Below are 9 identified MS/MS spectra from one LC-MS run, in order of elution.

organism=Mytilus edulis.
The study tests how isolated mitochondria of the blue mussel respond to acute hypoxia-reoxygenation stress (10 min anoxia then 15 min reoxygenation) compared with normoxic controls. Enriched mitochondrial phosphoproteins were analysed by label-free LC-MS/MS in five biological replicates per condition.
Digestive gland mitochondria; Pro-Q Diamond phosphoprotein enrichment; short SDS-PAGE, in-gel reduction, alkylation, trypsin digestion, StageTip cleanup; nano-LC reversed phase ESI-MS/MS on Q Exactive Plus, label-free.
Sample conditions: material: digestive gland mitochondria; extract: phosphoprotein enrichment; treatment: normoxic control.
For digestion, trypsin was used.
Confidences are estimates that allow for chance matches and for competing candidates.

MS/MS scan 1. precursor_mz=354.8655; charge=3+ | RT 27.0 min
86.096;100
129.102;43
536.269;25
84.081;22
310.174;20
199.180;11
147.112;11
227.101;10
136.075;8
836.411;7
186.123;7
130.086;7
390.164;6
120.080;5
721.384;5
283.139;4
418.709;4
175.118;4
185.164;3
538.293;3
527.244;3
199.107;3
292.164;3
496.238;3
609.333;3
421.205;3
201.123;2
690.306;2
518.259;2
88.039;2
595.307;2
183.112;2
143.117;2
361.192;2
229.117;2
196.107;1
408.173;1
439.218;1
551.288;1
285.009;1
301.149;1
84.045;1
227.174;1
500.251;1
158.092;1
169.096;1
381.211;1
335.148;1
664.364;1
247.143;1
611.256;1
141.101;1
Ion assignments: 147.112 [y1 +K] | 310.174 [y2 +Y] | 439.218 [y3 +E] | 536.269 [y4 +P] | 664.364 [y5 +K] | 721.384 [y6 +G] | 361.192 [y6^2] | 836.411 [y7 +D] | 418.709 [y7^2] | 227.174 [b2 +II] | 129.102 [y1-H2O] | 130.086 [y1-NH3] | 292.164 [y2-H2O] | 421.205 [y3-H2O] | 518.259 [y4-H2O] | 381.211 [b4-H2O] | 199.180 [a2] | 186.123 [internal GK] | 199.107 [internal PE-CO] | 201.123 [internal ID-CO] | 227.101 [internal PE] | 229.117 [internal ID] | 301.149 [internal DGK] | 390.164 [internal PEY] | 84.045 [Imm-E-H2O] | 84.081 [Imm-K-NH3] | 86.096 [Imm-L/I] | 88.039 [Imm-D] | 136.075 [Imm-Y]
Top hit: IIDGKPEYK
Match confidence: high
Monoisotopic mass: 1061.5757 Da
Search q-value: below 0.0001

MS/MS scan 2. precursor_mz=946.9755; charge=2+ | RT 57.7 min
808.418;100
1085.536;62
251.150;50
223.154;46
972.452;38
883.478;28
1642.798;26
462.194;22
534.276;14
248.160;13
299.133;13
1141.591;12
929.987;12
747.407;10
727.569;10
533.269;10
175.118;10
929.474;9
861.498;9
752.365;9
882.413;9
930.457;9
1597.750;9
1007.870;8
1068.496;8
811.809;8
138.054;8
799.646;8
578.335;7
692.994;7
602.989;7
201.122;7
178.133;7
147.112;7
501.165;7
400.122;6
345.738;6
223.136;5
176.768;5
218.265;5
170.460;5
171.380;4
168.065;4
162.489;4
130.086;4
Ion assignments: 147.112 [y1 +K] | 248.160 [y2 +T] | 808.418 [y7] | 1141.591 [y10 +GYI] | 1642.798 [y15] | 251.150 [b2 +HL] | 752.365 [b7] | 972.452 [b9 +GY] | 1085.536 [b10 +I] | 130.086 [y1-NH3] | 1068.496 [b10-NH3] | 223.154 [a2] | 201.122 [internal VT] | 299.133 [internal PSN] | 462.194 [internal PSNY]
Top hit: HLTSGQQGYIPSNYVTK
Match confidence: fairly high
Monoisotopic mass: 1891.9428 Da
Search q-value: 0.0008

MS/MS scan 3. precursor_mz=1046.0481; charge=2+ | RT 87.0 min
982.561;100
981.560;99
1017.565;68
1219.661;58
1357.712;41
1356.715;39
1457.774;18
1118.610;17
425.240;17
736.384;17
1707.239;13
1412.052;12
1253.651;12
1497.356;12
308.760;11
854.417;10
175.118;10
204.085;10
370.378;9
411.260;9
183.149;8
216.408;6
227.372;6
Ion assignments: 175.118 [y1 +R] | 1017.565 [y9] | 1118.610 [y10 +T] | 1219.661 [y11 +T] | 1356.715 [y12 +H] | 1457.774 [y13 +T] | 854.417 [b8-H2O] | 411.260 [internal TPVL] | 1357.712 [y12 isotope]
Top hit: SITGFQTHTTPVLLAYGER
Match confidence: fairly high
Monoisotopic mass: 2090.0797 Da
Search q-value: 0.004

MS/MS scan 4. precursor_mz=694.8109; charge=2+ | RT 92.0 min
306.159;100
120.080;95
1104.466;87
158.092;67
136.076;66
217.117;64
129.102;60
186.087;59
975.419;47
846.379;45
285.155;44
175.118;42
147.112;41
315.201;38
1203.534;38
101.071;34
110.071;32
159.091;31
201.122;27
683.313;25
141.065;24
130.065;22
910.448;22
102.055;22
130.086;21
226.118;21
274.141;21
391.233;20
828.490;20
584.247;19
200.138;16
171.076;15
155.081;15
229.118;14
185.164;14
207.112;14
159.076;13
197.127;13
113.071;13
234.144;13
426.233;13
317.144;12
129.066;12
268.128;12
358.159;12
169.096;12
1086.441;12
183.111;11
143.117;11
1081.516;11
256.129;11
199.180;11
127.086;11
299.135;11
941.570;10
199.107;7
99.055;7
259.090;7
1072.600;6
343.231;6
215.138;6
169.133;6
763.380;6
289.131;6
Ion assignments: 175.118 [y1 +R] | 306.159 [y2 +M] | 584.247 [y4 +YD] | 683.313 [y5 +V] | 846.379 [y6 +Y] | 975.419 [y7 +E] | 1104.466 [y8 +E] | 1203.534 [y9 +V] | 186.087 [b2 +NA] | 285.155 [b3 +V] | 289.131 [y2-NH3] | 268.128 [b3-NH3] | 158.092 [a2] | 201.122 [internal VE-CO] | 229.118 [internal VE] | 259.090 [internal EE] | 358.159 [internal VEE] | 102.055 [Imm-E] | 136.076 [Imm-Y]
Top hit: NAVEEYVYDMR
Match confidence: high
Monoisotopic mass: 1387.6078 Da
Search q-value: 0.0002

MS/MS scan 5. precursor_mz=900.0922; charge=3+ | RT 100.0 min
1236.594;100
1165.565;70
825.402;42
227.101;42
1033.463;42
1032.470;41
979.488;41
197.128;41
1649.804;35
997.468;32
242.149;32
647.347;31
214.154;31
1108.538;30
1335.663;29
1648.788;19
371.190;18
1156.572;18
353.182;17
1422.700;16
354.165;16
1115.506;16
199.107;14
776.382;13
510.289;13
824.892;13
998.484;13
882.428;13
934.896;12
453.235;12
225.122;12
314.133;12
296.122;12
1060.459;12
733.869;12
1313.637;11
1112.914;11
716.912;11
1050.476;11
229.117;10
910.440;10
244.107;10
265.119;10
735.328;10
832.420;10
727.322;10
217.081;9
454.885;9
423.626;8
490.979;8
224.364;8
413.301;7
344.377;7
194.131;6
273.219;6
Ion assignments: 510.289 [y4] | 647.347 [y5 +H] | 832.420 [y7 +GQ] | 979.488 [y8 +F] | 1108.538 [y9 +E] | 1165.565 [y10 +G] | 1236.594 [y11 +A] | 1335.663 [y12 +V] | 1422.700 [y13 +S] | 776.382 [y14^2 +E] | 1648.788 [y15 +P] | 824.892 [y15^2] | 882.428 [y16^2 +D] | 1033.463 [y20^2] | 242.149 [b2 +QL] | 371.190 [b3 +E] | 1050.476 [b10] | 225.122 [b2-NH3] | 353.182 [b3-H2O] | 354.165 [b3-NH3] | 453.235 [b4-NH3] | 1032.470 [b10-H2O] | 214.154 [a2] | 199.107 [internal PE-CO] | 217.081 [internal ES] | 227.101 [internal PE] | 229.117 [internal EV] | 265.119 [internal YT] | 296.122 [internal PES-H2O] | 314.133 [internal PES] | 1649.804 [y15 isotope]
Top hit: QLEVYTSGGDPESVAGEFGQHSLYK
Match confidence: high
Monoisotopic mass: 2697.2558 Da
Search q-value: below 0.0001

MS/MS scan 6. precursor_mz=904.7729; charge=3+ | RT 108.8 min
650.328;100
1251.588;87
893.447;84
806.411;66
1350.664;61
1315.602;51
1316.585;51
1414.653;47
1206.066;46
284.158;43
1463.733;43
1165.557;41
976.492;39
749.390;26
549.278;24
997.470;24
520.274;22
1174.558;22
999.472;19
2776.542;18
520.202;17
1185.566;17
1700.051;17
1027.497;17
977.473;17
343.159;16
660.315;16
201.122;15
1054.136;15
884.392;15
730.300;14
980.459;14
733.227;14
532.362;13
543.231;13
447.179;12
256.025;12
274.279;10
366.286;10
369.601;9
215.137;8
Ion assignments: 549.278 [y4] | 650.328 [y5 +T] | 749.390 [y6 +V] | 806.411 [y7 +G] | 893.447 [y8 +S] | 1315.602 [y12] | 1414.653 [y13 +V] | 1206.066 [y22^2] | 201.122 [b2 +LS] | 1185.566 [b11] | 1251.588 [y12-CH4SO] | 1350.664 [y13-CH4SO] | 284.158 [b3-H2O] | 343.159 [internal DLN] | 520.202 [internal PSYGD]
Top hit: LSTPSYGDLNHLVSSTM[Oxidation]SGVTTC[Carbamidomethyl]LR
Match confidence: fairly high
Monoisotopic mass: 2711.2895 Da
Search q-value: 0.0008

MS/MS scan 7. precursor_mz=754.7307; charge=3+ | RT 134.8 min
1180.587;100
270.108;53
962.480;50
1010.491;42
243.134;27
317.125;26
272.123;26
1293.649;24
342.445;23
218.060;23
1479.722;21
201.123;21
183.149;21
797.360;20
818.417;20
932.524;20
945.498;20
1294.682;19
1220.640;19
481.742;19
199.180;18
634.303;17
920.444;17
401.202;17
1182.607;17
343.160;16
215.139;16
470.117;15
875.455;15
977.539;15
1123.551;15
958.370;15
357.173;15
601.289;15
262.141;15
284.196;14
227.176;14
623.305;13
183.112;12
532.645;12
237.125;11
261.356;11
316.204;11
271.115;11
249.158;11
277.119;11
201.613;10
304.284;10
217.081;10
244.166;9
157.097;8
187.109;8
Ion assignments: 262.141 [y2 +DK] | 634.303 [y5 +EKD] | 797.360 [y6 +Y] | 1010.491 [y8 +NV] | 1123.551 [y9 +L] | 1180.587 [y10 +G] | 1293.649 [y11 +L] | 1479.722 [y13 +DA] | 818.417 [y15^2 +GV] | 401.202 [b4] | 270.108 [b3-H2O] | 272.123 [internal GVD] | 284.196 [internal LLG] | 343.160 [internal GVDA] | 357.173 [internal DALG]
Top hit: GTELLLGVDALGLNVYEKDDK
Match confidence: high
Monoisotopic mass: 2261.1791 Da
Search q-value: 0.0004

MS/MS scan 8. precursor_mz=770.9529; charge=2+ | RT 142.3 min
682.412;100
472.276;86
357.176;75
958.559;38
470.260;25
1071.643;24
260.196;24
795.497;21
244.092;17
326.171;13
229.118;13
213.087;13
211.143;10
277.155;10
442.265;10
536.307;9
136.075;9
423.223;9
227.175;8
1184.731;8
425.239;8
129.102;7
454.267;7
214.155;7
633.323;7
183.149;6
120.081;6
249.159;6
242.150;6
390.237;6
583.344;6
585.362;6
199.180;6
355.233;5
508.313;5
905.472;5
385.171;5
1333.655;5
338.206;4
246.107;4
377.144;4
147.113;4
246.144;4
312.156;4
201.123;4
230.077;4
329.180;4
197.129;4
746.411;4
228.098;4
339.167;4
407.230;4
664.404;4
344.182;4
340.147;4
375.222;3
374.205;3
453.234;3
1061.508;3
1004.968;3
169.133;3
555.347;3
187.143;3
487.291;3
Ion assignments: 147.113 [y1 +K] | 260.196 [y2 +L] | 375.222 [y3 +D] | 472.276 [y4 +P] | 585.362 [y5 +L] | 682.412 [y6 +P] | 795.497 [y7 +I] | 958.559 [y8 +Y] | 1071.643 [y9 +I] | 1184.731 [y10 +L] | 229.118 [b2 +LD] | 357.176 [b3 +Q] | 470.260 [b4 +L] | 583.344 [b5 +I] | 746.411 [b6 +Y] | 129.102 [y1-H2O] | 454.267 [y4-H2O] | 664.404 [y6-H2O] | 339.167 [b3-H2O] | 340.147 [b3-NH3] | 453.234 [b4-NH3] | 201.123 [a2] | 329.180 [a3] | 442.265 [a4] | 555.347 [a5] | 183.149 [internal IP-CO] | 199.180 [internal LI-CO] | 211.143 [internal IP] | 213.087 [internal PD] | 214.155 [internal QL-CO] | 227.175 [internal LI] | 242.150 [internal QL] | 244.092 [internal DQ] | 249.159 [internal IY-CO] | 277.155 [internal IY] | 326.171 [internal LPD] | 355.233 [internal QLI] | 374.205 [internal YIP] | 390.237 [internal LIY] | 423.223 [internal PLPD] | 487.291 [internal IYIP] | 536.307 [internal PLPDL] | 136.075 [Imm-Y]
Top hit: LDQLIYIPLPDLK
Match confidence: high
Monoisotopic mass: 1539.8912 Da
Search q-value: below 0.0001

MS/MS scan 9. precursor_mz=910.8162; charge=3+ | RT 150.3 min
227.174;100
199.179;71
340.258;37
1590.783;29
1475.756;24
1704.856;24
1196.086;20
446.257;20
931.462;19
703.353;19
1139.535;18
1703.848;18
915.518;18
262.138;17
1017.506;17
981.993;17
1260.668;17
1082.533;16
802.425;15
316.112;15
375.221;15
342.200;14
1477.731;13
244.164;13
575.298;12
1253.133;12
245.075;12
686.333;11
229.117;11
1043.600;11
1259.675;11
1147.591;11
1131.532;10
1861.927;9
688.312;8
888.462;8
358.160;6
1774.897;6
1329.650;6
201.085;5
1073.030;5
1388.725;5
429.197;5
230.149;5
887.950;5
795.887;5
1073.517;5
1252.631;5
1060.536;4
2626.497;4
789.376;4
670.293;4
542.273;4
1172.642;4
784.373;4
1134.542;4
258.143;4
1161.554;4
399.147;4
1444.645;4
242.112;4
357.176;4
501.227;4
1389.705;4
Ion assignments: 262.138 [y2 +DK] | 375.221 [y3 +L] | 446.257 [y4 +A] | 575.298 [y5 +E] | 703.353 [y6 +Q] | 802.425 [y7 +V] | 915.518 [y8 +L] | 1043.600 [y9 +K] | 1172.642 [y10 +E] | 1259.675 [y11 +S] | 1388.725 [y12 +E] | 1475.756 [y13 +S] | 1590.783 [y14 +D] | 795.887 [y14^2] | 1703.848 [y15 +L] | 1774.897 [y16 +A] | 887.950 [y16^2] | 1861.927 [y17 +S] | 931.462 [y17^2] | 981.993 [y18^2 +T] | 1017.506 [y19^2 +A] | 1139.535 [y21^2 +DE] | 1196.086 [y22^2 +L] | 1252.631 [y23^2 +L] | 227.174 [b2 +IL] | 340.258 [b3 +L] | 686.333 [y6-NH3] | 1073.030 [y20-H2O^2] | 1073.517 [y20-NH3^2] | 199.179 [a2] | 201.085 [internal EA] | 229.117 [internal LD] | 230.149 [internal EK-CO] | 245.075 [internal DE] | 258.143 [internal EK] | 316.112 [internal DEA] | 342.200 [internal LLD] | 357.176 [internal VQE] | 358.160 [internal LDE] | 429.197 [internal LDEA] | 1253.133 [y23^2 isotope] | 1704.856 [y15 isotope]
Top hit: ILLLDEATSALDSESEKLVQEALDK
Match confidence: high
Monoisotopic mass: 2729.4222 Da
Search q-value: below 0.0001